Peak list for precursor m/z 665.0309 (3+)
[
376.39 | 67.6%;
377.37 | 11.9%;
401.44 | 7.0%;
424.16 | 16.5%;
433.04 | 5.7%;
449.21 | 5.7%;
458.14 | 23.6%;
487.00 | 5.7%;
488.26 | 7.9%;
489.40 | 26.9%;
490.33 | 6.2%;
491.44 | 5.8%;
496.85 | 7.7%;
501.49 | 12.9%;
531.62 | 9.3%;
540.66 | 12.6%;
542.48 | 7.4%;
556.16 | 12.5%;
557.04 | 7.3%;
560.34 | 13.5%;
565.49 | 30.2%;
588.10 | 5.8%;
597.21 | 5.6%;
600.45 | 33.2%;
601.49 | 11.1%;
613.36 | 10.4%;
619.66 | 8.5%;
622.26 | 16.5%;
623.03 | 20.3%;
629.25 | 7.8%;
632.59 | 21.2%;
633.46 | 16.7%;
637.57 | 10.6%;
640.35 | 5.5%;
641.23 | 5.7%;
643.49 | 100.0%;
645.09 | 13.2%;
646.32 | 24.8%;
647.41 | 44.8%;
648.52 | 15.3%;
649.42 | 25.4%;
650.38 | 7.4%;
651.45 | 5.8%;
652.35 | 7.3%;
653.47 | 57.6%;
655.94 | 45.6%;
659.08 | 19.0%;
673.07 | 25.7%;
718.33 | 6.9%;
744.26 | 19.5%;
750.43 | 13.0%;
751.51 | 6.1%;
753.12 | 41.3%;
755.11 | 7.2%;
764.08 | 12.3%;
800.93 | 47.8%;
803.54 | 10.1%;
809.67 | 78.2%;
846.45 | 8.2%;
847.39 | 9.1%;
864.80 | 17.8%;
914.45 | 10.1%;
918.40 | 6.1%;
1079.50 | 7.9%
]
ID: K[+229.1629]DAQELSQNTC[+57.0215]IK[+229.1629] (medium, 65%) or [+229.1629]-KDAQELSQNTC[+57.0215]IK[+229.1629] (very low, 30%)
Protein match: Nucleolar RNA helicase 2 (Ddx21, Q9JIK5); Protein positions: 521-533; Organism: Mus musculus; Neutral mass: 1992.071 Da
Matched peaks (top candidate):
* 376.39 = y1
* 377.37 = y1 13C
* 401.44 = b5++
* 433.04 = y5++
* 458.14 = b6++
* 489.40 = y2
* 490.33 = y2 13C
* 496.85 = y6++
* 501.49 = b7++
* 540.66 = y7++
* 565.49 = b8++
* 597.21 = y8++
* 613.36 = b9-H2O++
* 622.26 = b9++
* 649.42 = y3
* 650.38 = y3 13C
* 673.07 = b10++
* 750.43 = y4
* 751.51 = y4 13C
* 753.12 = b11++
* 809.67 = b12++
* 846.45 = y5-H2O
* 914.45 = b6
* 1079.50 = y7

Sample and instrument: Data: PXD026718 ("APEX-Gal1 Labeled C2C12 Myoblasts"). Sample origin: Mus musculus. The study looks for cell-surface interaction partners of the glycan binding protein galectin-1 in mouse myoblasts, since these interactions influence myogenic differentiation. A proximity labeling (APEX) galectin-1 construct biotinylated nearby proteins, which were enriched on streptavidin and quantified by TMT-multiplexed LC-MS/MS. Experimental condition: strain: C2C12; material: myoblast cells; treatment: APEX-galectin-1 proximity labeling; extract: streptavidin enrichment of biotinylated proteins. The peptides result from digestion with trypsin. Peptides were fragmented with CID and the spectra were recorded on Orbitrap Fusion. The fragment scans are low resolution (about ±0.5 m/z).